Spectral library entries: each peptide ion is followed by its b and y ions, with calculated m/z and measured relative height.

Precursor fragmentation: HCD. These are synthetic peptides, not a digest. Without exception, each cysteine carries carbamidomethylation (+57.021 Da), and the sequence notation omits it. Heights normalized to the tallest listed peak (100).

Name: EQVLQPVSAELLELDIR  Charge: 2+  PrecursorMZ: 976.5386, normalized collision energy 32
1694.969 [1] y15
1595.900 [9] y14
1482.816 [11] y13
1354.758 [100] y12
1257.705 [4] y11
1158.636 [13] y10
1071.604 [5] y9
1000.567 [4] y8
871.525 [5] y7
758.441 [4] y6
677.882 [2] y12(2+)
645.357 [4] y5
598.320 [3] b5
516.314 [4] y4
470.261 [6] b4
403.230 [2] y3
357.177 [22] b3
288.203 [20] y2
258.108 [26] b2
175.119 [3] y1

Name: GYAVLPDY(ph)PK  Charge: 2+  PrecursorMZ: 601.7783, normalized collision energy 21
982.465 [18] y8
911.427 [23] y7
812.359 [61] y6
699.275 [100] y5
573.268 [1] y9(2+)
504.282 [35] b5
491.736 [10] y8(2+)
487.195 [1] y3
456.217 [2] y7(2+)
406.683 [3] y6(2+)
391.198 [38] b4
350.141 [2] y5(2+)
292.129 [40] b3
244.166 [2] y2
221.092 [17] b2

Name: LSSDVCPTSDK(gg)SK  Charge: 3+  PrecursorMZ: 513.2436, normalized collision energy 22
1036.473 [11] y8
876.442 [88] y7
860.382 [2] b8
779.389 [12] y6
712.820 [79] y12(2+)
678.342 [52] y5
669.304 [100] y11(2+)
662.281 [19] b6
652.793 [1] b11(2+)
625.788 [7] y10(2+)
591.310 [17] y4
568.274 [9] y9(2+)
518.740 [31] y8(2+)
502.251 [29] b5
476.283 [6] y3
438.725 [77] y7(2+)
403.182 [9] b4
339.674 [6] y5(2+)
238.645 [2] y3(2+)
234.145 [5] y2
201.123 [46] b2
147.113 [2] y1

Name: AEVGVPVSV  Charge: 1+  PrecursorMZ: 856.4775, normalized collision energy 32
739.398 [1] b8
652.366 [1] b7
553.298 [6] b6
500.308 [2] y5
456.245 [10] b5
401.239 [100] y4
357.177 [44] b4
304.187 [4] y3
300.155 [8] b3
205.118 [14] y2
201.087 [14] b2

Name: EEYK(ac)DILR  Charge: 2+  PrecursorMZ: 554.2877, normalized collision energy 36
978.525 [3] y7
849.483 [43] y6
686.420 [59] y5
516.314 [100] y4
425.245 [9] y6(2+)
401.287 [42] y3
343.713 [7] y5(2+)
288.203 [24] y2
259.092 [11] b2
175.119 [34] y1

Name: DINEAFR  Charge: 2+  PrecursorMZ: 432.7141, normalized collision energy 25
636.310 [100] y5
522.267 [15] y4
393.224 [15] y3
343.161 [3] b3
322.187 [6] y2
318.659 [3] y5(2+)
229.118 [13] b2
175.119 [4] y1

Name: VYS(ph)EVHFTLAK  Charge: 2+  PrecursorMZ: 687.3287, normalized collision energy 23
1227.545 [35] b10
1156.507 [16] b9
1111.518 [44] y9
1043.423 [9] b8
944.520 [26] y8
942.376 [16] b7
815.477 [31] y7
795.307 [24] b6
716.409 [67] y6
658.248 [13] b5
637.794 [67] y10(2+)
614.276 [8] b10(2+)
579.350 [42] y5
559.180 [12] b4
556.263 [100] y9(2+)
432.282 [24] y4
430.137 [12] b3
331.234 [15] y3
263.139 [21] b2
218.150 [25] y2
147.113 [30] y1